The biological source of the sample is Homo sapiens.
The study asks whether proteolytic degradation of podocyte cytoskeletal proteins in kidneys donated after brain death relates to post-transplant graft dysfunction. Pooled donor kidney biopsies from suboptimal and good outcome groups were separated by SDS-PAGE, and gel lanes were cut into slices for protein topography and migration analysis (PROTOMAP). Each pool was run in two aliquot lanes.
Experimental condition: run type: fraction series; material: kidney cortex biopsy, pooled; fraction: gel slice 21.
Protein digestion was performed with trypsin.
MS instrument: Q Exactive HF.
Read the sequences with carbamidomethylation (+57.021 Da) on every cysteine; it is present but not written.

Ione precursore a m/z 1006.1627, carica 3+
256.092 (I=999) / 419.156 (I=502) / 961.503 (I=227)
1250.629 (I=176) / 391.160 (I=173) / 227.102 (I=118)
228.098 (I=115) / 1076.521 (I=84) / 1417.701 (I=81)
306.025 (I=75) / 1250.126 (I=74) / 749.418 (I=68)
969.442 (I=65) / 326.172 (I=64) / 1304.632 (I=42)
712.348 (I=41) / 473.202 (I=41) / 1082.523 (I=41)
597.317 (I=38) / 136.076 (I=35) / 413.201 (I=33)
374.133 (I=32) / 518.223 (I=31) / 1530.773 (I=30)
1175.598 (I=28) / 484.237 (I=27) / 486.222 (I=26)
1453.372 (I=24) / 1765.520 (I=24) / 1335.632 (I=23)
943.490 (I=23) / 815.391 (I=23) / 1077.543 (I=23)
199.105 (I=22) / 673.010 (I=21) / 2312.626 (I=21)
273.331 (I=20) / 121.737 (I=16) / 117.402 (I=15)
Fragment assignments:
* 136.076 = Y immonium
* 227.102 = PE internal
* 228.098 = a2
* 256.092 = b2
* 326.172 = VPE internal
* 391.160 = a3
* 413.201 = PEVS internal
* 419.156 = b3
* 484.237 = PEVSA internal
* 518.223 = b4
* 749.418 = y6
* 943.490 = y8-18
* 961.503 = y8
* 1076.521 = y9
* 1175.598 = y10
* 1250.126 = y22^2
* 1250.629 = y22^2 M+1
* 1304.632 = y11
* 1417.701 = y12
Best candidate: [Delta:H(2)C(2)]-DNYVPEVSALDQEIIEVDPDTKEMLK (40%)
Measured neutral mass: 3015.466 Da